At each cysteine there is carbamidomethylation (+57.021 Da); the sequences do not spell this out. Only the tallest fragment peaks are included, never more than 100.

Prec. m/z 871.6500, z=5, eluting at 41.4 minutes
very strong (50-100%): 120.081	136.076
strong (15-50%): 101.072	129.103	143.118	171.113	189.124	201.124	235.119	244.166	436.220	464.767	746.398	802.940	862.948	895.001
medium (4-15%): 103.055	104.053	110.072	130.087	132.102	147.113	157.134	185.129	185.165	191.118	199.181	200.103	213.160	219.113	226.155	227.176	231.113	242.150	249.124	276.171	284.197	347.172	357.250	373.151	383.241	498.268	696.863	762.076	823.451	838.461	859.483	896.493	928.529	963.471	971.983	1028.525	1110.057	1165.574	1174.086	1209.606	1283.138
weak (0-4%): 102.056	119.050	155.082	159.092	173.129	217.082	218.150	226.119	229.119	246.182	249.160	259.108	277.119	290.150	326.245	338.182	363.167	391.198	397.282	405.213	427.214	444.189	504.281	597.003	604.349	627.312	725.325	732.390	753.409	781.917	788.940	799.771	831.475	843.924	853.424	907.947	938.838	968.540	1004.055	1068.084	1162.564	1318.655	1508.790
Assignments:
y14(2+)	843.924
y15(2+)	907.947
y16(2+)	971.983
y17(2+)	1028.525
y18(2+)	1110.057
y19(2+)	1174.086
y20(2+)	1209.606
y21(2+)	1283.138
y22(2+)	1318.655
b2	276.171
b3	391.198
b4	504.281
b11(3+)	427.214
b12(2+)	696.863
b13(2+)	746.398
b14(2+)	802.940
b15(2+)	859.483
b16(2+)	895.001
b16(3+)	597.003
b17(2+)	968.540
b18(2+)	1004.055
b19(2+)	1068.084
y1-18	102.056
y2-18	201.124
y13-18	1508.790
y16-17(2+)	963.471
y19-17(2+)	1165.574
int. ALV	284.197
int. AFA	290.150
int. LVL	326.245
int. FAQ	347.172
int. AQY	363.167
int. ALVL	397.282
int. QYL	405.213
int. PFEDHV	725.325
imm. Q	101.072
imm. H	110.072
imm. F	120.081
imm. Y	136.076
Top candidate: FKDLGEENFKALVLIAFAQYLQQCPFEDHVKLVNEVT with an M+1 precursor
Confidence: good
PTMs: only the fixed ones
Calculated monoisotopic mass: 4352.2191 Da
Bond coverage: 16 of 36
Protein: Albumin (ALB, P02768)
Residues: 35-71
Species: Homo sapiens
Precursor neutral mass: 4353.214 Da (M+1 peak)
Order taken from the database: F1-K2, G5-A11, C24-T37

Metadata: The biological material was derived from Homo sapiens. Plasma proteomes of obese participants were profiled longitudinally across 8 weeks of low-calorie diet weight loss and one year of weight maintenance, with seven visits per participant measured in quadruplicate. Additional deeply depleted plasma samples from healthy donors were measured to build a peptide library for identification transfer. The sample: material: blood plasma; clinical group: obesity; extract: undepleted plasma digest. The data were collected using HCD fragmentation.